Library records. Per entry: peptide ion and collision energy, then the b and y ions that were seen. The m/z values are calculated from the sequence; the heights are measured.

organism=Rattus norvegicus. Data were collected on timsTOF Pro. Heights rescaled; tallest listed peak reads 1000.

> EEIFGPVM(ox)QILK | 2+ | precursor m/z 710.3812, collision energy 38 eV
259.092: 311 b2
372.177: 260 b3
501.340: 265 y4
747.443: 250 y6
844.496: 224 y7
901.518: 1000 y8
1048.586: 240 y9
1161.670: 199 y10

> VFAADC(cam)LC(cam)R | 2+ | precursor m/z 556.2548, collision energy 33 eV
247.144: 554 b2
318.181: 489 b3
448.234: 216 y3
608.264: 453 y4
723.291: 892 y5
794.328: 921 y6
865.365: 1000 y7
1012.434: 237 y8

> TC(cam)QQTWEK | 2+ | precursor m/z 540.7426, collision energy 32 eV
262.086: 320 b2
276.155: 220 y2
390.144: 215 b3
462.235: 174 y3
518.203: 261 b4
563.282: 536 y4
619.250: 103 b5
691.341: 334 y5
819.400: 1000 y6
934.372: 126 b7
979.430: 249 y7

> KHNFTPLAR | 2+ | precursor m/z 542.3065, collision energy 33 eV
266.161: 635 b2
380.204: 539 b3
456.293: 481 y4
557.341: 321 y5
704.409: 731 y6
818.452: 1000 y7
955.511: 436 y8